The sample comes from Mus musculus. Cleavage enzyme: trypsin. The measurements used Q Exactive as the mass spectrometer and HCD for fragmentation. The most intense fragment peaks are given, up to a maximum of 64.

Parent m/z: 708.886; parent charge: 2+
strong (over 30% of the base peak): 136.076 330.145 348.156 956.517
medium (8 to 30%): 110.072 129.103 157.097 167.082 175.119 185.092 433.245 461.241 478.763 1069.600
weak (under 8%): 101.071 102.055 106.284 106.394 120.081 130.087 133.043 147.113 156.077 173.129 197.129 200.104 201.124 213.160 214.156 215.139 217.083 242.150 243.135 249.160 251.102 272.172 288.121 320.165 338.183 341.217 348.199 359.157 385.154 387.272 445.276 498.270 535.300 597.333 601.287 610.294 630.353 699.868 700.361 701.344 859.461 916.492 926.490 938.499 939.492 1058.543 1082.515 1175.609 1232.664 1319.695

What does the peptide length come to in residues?
Number of residues: 12.

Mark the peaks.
[(101.071, "immonium Q"), (136.076, "immonium Y"), (157.097, "a2"), (167.082, "b2-H2O"), (175.119, "y1"), (185.092, "b2"), (213.160, "int VL"), (251.102, "int SY"), (330.145, "b3-H2O"), (348.156, "b3"), (387.272, "y3"), (433.245, "a4"), (461.241, "b4"), (478.763, "y8(2+)"), (535.300, "y9(2+)"), (630.353, "y5"), (699.868, "prec-H2O(2+)"), (700.361, "prec-NH3(2+)"), (859.461, "y7"), (938.499, "y8-H2O"), (939.492, "y8-NH3"), (956.517, "y8"), (1069.600, "y9"), (1232.664, "y10"), (1319.695, "y11")]

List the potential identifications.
{"PSYLPTQQDVLR": 0.99}

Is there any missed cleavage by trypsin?
Missed sites: 0.